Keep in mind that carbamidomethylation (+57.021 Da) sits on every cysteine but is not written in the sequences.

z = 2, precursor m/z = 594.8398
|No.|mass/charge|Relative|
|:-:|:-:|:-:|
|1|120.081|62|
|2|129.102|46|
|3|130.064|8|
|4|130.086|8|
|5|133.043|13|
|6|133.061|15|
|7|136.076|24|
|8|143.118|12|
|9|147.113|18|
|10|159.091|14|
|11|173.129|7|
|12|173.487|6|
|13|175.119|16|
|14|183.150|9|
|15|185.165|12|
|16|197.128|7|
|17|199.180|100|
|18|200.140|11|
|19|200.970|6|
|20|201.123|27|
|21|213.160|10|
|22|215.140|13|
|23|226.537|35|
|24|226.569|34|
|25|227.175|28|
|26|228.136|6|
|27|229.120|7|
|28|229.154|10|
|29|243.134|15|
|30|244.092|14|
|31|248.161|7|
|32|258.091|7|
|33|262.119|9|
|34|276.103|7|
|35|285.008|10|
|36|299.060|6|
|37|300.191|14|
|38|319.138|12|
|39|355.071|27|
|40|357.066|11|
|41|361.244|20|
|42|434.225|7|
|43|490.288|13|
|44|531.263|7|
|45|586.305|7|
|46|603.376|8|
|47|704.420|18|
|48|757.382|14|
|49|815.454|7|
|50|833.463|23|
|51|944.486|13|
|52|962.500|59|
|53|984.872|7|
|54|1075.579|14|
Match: ILEETIELTK [50%]; alternatively ILEETLELTK [50%]
Observed mass: 1187.665 Da
Peak labels (first sequence): 129.102 = y1-H2O, 130.086 = y1-NH3, 147.113 = y1, 199.180 = a2, 227.175 = b2, 248.161 = y2, 361.244 = y3, 490.288 = y4, 586.305 = b5, 603.376 = y5, 704.420 = y6, 815.454 = y7-H2O, 833.463 = y7, 944.486 = y8-H2O, 962.500 = y8, 1075.579 = y9

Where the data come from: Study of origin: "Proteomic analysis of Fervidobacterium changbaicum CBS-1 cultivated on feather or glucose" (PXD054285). Species: Fervidobacterium changbaicum. Sample details: strain: CBS-1; genome: CP026721. Proteolytic enzyme: trypsin. Measurements were performed with Orbitrap Exploris 480 as the instrument.